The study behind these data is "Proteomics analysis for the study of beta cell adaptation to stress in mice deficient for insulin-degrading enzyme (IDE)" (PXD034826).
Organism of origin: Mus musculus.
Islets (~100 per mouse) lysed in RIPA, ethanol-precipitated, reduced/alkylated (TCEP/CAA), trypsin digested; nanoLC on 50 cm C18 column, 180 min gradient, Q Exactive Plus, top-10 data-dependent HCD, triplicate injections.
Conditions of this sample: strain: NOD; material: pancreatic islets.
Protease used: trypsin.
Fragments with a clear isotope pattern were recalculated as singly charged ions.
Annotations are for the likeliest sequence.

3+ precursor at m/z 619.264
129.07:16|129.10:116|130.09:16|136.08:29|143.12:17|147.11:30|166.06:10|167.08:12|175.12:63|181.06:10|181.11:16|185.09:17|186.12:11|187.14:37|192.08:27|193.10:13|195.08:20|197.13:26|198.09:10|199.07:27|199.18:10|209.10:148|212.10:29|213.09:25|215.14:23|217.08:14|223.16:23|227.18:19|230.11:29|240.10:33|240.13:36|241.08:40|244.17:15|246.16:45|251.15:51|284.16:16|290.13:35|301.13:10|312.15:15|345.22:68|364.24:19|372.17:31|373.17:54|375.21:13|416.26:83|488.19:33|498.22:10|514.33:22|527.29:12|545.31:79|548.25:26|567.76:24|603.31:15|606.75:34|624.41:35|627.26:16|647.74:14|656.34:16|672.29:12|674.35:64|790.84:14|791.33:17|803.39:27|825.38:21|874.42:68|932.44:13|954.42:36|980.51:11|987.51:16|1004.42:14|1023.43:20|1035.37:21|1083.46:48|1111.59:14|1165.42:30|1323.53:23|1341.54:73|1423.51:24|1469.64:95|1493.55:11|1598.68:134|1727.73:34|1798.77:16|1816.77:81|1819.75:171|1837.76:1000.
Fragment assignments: 175.12: y1, 246.16: y2, 345.22: y3, 416.26: y4, 545.31: y5, 674.35: y6, 803.39: y7, 954.42: y8, 1083.46: y9, 606.75: y10^2, 1341.54: y11, 1469.64: y12, 1598.68: y13, 1727.73: y14, 527.29: y5-H2O, 656.34: y6-H2O, 1323.53: y11-H2O, 790.84: y13-H2O^2, 791.33: y13-NH3^2, 240.10: b2-H2O, 241.08: b2-NH3, 498.22: b4-NH3, 627.26: b5-NH3, 1165.42: b9-NH3, 647.74: b10-NH3^2, 1423.51: b11-NH3, 1493.55: b12-H2O, 230.11: a2
Top candidate: QEEKEEEEEEEAVAR plus a sodium ion in place of a proton (+21.982 Da), site not determined
How sure: fairly confident, 90%
Not ruled out: nothing close